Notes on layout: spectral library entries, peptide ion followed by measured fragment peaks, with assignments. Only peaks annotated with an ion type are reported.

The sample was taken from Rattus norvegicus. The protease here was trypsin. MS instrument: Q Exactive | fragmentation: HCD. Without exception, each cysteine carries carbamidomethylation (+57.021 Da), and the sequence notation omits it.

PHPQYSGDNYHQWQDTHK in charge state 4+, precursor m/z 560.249
#1 m=147.1126 h=305 (y1)
#2 m=207.1248 h=170 (a2)
#3 m=235.1191 h=1000 (b2)
#4 m=266.1608 h=82 (y2-H2O)
#5 m=284.1721 h=119 (y2)
#6 m=363.1777 h=62 (int. HPQ)
#7 m=385.2187 h=168 (y3)
#8 m=389.1824 h=106 (int. PQY)
#9 m=460.2300 h=378 (b4)
#10 m=500.2452 h=83 (y4)
#11 m=623.2947 h=97 (b5)
#12 m=814.3755 h=178 (y6)
#13 m=925.4153 h=86 (y7-NH3)
#14 m=942.4373 h=92 (y7)
Chance of being right: 99%

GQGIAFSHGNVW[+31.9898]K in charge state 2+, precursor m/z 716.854
#1 m=147.1127 h=587 (y1)
#2 m=169.0612 h=249 (b2-NH3)
#3 m=186.0874 h=591 (b2)
#4 m=242.1504 h=143 (int. GIA)
#5 m=243.1093 h=1000 (b3)
#6 m=348.1573 h=160 (y2-NH3)
#7 m=365.1813 h=177 (y2)
#8 m=635.3169 h=287 (y5)
#9 m=772.3796 h=204 (y6)
#10 m=859.4156 h=437 (y7)
#11 m=1006.4770 h=428 (y8)
#12 m=1060.4918 h=155 (y9-NH3)
#13 m=1068.5122 h=159 (b11)
#14 m=1077.5127 h=729 (y9)
#15 m=1247.6161 h=248 (y11)
Chance of being right: 90%

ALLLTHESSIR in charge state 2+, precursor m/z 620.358
#1 m=157.1337 h=594 (a2)
#2 m=158.0925 h=60 (y1-NH3)
#3 m=175.1189 h=407 (y1)
#4 m=185.1286 h=927 (b2)
#5 m=298.2123 h=604 (b3)
#6 m=364.6864 h=93 (y6++)
#7 m=375.2382 h=57 (y3)
#8 m=411.2974 h=57 (b4)
#9 m=415.2118 h=130 (y7++)
#10 m=462.2663 h=330 (y4)
#11 m=519.2914 h=62 (y9-H2O++)
#12 m=591.3088 h=377 (y5)
#13 m=728.3698 h=626 (y6)
#14 m=829.4158 h=1000 (y7)
#15 m=942.4990 h=596 (y8)
#16 m=1055.5752 h=273 (y9)
Chance of being right: 99%